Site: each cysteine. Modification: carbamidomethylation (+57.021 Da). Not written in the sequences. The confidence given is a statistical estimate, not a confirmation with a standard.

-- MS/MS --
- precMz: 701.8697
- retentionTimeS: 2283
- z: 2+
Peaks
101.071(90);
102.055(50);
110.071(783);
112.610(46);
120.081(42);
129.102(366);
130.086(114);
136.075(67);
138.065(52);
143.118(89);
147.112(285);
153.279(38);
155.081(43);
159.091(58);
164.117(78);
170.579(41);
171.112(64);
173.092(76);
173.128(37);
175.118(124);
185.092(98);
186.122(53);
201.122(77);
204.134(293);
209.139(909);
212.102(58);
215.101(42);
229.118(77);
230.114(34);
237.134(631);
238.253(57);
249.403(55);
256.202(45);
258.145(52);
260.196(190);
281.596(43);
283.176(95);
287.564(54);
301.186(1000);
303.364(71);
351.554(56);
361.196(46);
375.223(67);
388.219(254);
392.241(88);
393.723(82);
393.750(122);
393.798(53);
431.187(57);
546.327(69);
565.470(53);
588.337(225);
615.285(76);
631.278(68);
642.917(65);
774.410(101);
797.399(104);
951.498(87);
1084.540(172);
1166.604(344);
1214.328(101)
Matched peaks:
147.112  y1 +K
204.134  y2 +G
301.186  y3 +P
388.219  y4 +S
588.337  y6 +SL
1166.604  y11
237.134  b2 +HV
615.285  b5 +NTY
129.102  y1-H2O
130.086  y1-NH3
186.122  y2-H2O
283.176  y3-H2O
797.399  b7-H2O
1084.540  b10-H2O
209.139  a2
155.081  int. PG
173.128  int. SI-CO
185.092  int. SP
201.122  int. SI
110.071  Imm-H
136.075  Imm-Y
Rank 1: HVNTYSISLSPGK
Probability: 0.99
Chemical formula: C62H99N17O20
Calculated monoisotopic mass: 1401.7252 Da
Error: -0.3 ppm
Matched intensity: 69%
Source protein: Putative fad oxidoreductase (A0A3Q0KKL2)
Residues: 82-94
Species: Schistosoma mansoni

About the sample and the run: The biological source of the sample is Schistosoma mansoni. Conditions of this sample: material: esophageal fragment of adult worm; time: adult, 45 days after mouse infection. Cleaved with trypsin. Spectra were acquired on Q Exactive HF.